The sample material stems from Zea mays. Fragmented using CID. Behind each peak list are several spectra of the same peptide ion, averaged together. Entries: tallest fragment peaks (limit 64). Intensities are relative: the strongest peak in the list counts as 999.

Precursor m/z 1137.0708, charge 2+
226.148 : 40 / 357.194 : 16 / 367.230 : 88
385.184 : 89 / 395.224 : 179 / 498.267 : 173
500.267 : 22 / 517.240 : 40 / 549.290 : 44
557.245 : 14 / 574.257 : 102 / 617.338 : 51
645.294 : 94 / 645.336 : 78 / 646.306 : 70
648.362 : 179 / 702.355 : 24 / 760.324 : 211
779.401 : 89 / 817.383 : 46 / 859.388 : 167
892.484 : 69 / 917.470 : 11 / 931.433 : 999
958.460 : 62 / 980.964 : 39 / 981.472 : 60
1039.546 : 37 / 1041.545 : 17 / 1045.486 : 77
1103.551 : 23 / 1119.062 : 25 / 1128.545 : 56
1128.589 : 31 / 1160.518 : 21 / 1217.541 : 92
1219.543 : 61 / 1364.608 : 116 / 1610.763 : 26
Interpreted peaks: 517.240 = y4, 574.257 = y5, 645.294 = y6, 760.324 = y7, 859.388 = y8, 958.460 = y9, 1045.486 = y10, 1160.518 = y11, 1217.541 = y12, 1364.608 = y13, 931.433 = y18²⁺, 980.964 = y19²⁺, 385.184 = y3-H2O, 557.245 = y5-NH3, 395.224 = b4-NH3, 549.290 = b6-NH3, 648.362 = b7-NH3, 779.401 = b8-NH3, 892.484 = b9-NH3, 1039.546 = b10-NH3, 1128.545 = parent-NH3²⁺, 367.230 = int(LVPG), 498.267 = int(PGVMI), 645.336 = int(PGVMIF), 646.306 = y6 M+1, 981.472 = y19²⁺ M+1
Top hit: QALVPGVMIFGDSVVDAGNNNR
Confidence: very high
Molecular formula: C97H157N29O32S
Theoretical neutral mass: 2272.1270 Da
Matched intensity: 89%
Cleavages seen: 12 of 21